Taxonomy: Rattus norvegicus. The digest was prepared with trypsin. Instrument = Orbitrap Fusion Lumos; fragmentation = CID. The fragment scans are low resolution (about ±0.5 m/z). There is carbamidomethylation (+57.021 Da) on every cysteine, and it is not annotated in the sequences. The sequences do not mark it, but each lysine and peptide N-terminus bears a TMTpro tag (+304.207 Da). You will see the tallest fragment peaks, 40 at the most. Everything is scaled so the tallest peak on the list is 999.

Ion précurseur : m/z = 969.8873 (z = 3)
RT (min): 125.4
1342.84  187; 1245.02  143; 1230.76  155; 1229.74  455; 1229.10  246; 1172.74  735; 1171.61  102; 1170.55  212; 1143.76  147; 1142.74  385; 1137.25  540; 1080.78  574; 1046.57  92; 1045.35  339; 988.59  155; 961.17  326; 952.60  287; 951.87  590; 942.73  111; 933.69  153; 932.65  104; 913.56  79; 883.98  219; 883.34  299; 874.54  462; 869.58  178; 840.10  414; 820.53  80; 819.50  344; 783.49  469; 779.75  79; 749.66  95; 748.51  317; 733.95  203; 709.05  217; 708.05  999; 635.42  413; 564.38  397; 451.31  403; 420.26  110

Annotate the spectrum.
- b1, 420.26
- y1, 451.31
- y2, 564.38
- y3, 635.42
- b11^2, 733.95
- y4, 748.51
- y4+i, 749.66
- b12^2, 783.49
- y5, 819.50
- y5+i, 820.53
- b13^2, 840.10
- y14^2, 869.58
- b14-H2O^2, 874.54
- b14^2, 883.34
- b6, 913.56
- y6, 932.65
- b16^2, 988.59
- b17^2, 1045.35
- b18^2, 1080.78
- b19^2, 1137.25
- y8, 1142.74
- y8+i, 1143.76
- b8, 1170.55
- b8+i, 1171.61
- b20^2, 1172.74
- b21^2, 1229.10
- y9, 1229.74
- y9+i, 1230.76
- y21^2, 1245.02
- y10, 1342.84

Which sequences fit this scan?
- DPSGHDQEPQAVLSPLIAIALK | 0.99

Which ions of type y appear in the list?
y1, y2, y3, y4, y5, y6, y8, y9, y10, y14 and y21.